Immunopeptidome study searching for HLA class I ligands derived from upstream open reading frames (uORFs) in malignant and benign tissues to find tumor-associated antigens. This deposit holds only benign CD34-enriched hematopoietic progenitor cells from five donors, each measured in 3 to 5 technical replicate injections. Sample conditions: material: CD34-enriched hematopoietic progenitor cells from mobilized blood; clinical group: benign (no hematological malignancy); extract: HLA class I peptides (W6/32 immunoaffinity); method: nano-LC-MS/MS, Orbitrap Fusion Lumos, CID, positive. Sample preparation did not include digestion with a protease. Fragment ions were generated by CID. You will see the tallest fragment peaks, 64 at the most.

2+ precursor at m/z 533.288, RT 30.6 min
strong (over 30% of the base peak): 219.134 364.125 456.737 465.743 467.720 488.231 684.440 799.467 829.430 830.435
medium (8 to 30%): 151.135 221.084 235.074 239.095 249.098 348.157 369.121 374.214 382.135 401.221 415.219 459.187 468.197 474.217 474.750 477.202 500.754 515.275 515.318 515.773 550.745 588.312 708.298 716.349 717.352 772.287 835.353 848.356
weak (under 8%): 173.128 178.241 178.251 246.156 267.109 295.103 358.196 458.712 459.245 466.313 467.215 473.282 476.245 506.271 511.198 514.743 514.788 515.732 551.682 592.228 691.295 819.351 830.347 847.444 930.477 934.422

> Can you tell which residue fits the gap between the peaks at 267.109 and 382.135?
The observed gap, 115.026, agrees with the residue mass of aspartate (D), 115.027.

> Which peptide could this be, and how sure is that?
EHDPRVITV
How sure: very strong, 99%
Also possible: none close

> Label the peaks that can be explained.
219.13 y_2, 684.44 y_6, 799.47 y_7, 267.11 b_2, 382.14 b_3, 847.44 b_7, 474.75 b_8²⁺, 249.10 b_2-H2O, 364.13 b_3-H2O, 716.35 b_6-H2O, 829.43 b_7-H2O, 415.22 b_7-H2O²⁺, 930.48 b_8-H2O, 465.74 b_8-H2O²⁺, 466.31 internal PRVI

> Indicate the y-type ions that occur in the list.
y2, y6 and y7.

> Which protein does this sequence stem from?
Dehydrogenase/reductase SDR family member 12 (DHRS12, A0PJE2), residues 165 to 173.

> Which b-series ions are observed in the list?
b2, b3, b7 and b8.